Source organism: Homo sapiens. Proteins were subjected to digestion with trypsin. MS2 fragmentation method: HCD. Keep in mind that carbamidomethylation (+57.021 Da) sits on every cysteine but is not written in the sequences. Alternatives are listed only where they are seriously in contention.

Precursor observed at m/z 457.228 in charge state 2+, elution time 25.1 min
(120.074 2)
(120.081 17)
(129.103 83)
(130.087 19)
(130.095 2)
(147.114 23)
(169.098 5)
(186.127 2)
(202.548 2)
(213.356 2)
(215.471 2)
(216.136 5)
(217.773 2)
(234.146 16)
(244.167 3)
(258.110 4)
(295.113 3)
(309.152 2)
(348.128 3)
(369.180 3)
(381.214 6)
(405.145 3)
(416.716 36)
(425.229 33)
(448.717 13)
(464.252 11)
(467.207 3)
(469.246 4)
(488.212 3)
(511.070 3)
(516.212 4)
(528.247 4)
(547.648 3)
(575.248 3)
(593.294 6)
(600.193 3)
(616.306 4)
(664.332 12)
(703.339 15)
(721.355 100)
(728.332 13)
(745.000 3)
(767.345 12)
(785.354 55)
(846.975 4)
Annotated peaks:
- y1, 147.11
- y2, 234.15
- y3, 381.21
- y4, 528.25
- y6, 728.33
- y7, 785.35
- b2, 186.13
- b7, 767.35
- y1-H2O, 129.10
- y1-NH3, 130.09
- y2-H2O, 216.14
- y4-CH4SO, 464.25
- y5-CH4SO, 593.29
- y6-CH4SO, 664.33
- y7-CH4SO, 721.36
- b2-NH3, 169.10
- b4-NH3, 369.18
- b5-CH4SO, 469.25
- b5-NH3, 516.21
- precursor-CH4SO 2+, 425.23
- precursor-NH3 2+, 448.72
- internal GAE, 258.11
- internal GAEM[Oxidation], 405.15
- Imm-F, 120.08
Possible peptides: {"KGAEM[Oxidation]FSK": "99%"}
Share of listed intensity explained: 81%; Bonds covered: 6 of 7; Protein's organism: Homo sapiens; Precursor neutral mass: 912.441 Da; Stretches of unproven order: A3-E4